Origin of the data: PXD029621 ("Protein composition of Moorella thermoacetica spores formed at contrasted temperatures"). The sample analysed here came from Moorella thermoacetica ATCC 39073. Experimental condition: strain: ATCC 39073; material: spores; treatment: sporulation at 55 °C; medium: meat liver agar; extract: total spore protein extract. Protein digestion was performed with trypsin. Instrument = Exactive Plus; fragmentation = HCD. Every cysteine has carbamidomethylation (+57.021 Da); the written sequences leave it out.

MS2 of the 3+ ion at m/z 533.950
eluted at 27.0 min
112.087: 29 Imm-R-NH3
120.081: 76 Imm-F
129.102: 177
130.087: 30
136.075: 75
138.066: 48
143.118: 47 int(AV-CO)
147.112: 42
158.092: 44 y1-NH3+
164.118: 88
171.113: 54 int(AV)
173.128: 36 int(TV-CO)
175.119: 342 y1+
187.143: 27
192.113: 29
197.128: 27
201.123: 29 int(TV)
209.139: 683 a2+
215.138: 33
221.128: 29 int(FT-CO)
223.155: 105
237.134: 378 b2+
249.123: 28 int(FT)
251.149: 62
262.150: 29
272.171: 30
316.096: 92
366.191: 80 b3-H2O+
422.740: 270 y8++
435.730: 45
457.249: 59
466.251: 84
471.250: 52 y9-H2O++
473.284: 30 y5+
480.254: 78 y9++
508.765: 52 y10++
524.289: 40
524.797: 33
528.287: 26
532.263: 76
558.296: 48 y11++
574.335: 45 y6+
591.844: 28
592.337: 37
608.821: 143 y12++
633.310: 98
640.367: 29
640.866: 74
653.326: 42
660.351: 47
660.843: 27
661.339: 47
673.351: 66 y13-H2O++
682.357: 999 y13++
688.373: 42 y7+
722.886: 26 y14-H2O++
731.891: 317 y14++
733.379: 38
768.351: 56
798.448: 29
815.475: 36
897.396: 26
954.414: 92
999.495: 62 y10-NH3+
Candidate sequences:
- HVFTVGN[+0.9840]RNTGAAVR, probability 98%
Calculated mass: 1598.8277 Da; Protein's organism: Moorella thermoacetica; Observed mass: 1598.828 Da; Residues the ladder does not order: G11-V14